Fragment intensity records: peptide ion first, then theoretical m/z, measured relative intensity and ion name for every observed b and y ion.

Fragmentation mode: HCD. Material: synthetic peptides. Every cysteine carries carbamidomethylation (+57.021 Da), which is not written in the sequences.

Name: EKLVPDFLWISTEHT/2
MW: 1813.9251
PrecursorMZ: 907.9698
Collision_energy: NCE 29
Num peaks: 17
120.066 10 y1
257.124 9 y2
258.145 34 b2
371.229 50 b3
470.297 48 b4
574.247 31 y5
687.331 10 y6
779.401 7 y13++
843.448 6 y14++
848.441 19 b14++
873.410 7 y7
1133.563 7 y9
1241.693 7 b10
1345.642 100 y11
1444.711 11 y12
1557.795 7 y13
1558.815 6 b13

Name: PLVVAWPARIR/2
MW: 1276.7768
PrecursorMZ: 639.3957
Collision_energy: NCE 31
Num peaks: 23
175.119 53 y1
211.144 100 b2
288.203 9 y2
306.701 2 y5++
310.213 97 b3
399.740 7 y6++
409.281 34 b4
435.259 9 y7++
444.304 3 y3
480.318 42 b5
484.793 13 y8++
515.341 4 y4
534.327 39 y9++
552.340 2 b10++
590.869 23 y10++
612.394 84 y5
666.397 15 b6
798.473 40 y6
869.510 42 y7
968.579 30 y8
990.588 8 b9
1067.647 17 y9
1103.672 17 b10

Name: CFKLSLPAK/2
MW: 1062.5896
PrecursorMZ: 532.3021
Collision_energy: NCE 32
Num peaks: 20
147.113 72 y1
218.150 21 y2
308.106 22 b2
315.203 100 y3
375.204 2 b6++
378.753 8 y7++
423.731 2 b7++
428.287 10 y4
436.201 8 b3
452.287 9 y8++
459.249 1 b8++
515.319 28 y5
549.285 18 b4
628.403 48 y6
636.317 13 b5
749.401 38 b6
756.498 52 y7
846.454 3 b7
903.566 6 y8
917.491 11 b8

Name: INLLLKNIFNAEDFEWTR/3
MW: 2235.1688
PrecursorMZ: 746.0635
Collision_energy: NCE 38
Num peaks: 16
175.119 33 y1
228.134 100 b2
276.167 11 y2
341.218 60 b3
454.302 13 b4
462.246 35 y3
591.289 15 y4
695.481 7 b6
738.357 52 y5
809.524 17 b7
853.384 52 y6
982.427 37 y7
1053.464 31 y8
1167.506 32 y9
1314.575 21 y10
1541.702 9 y12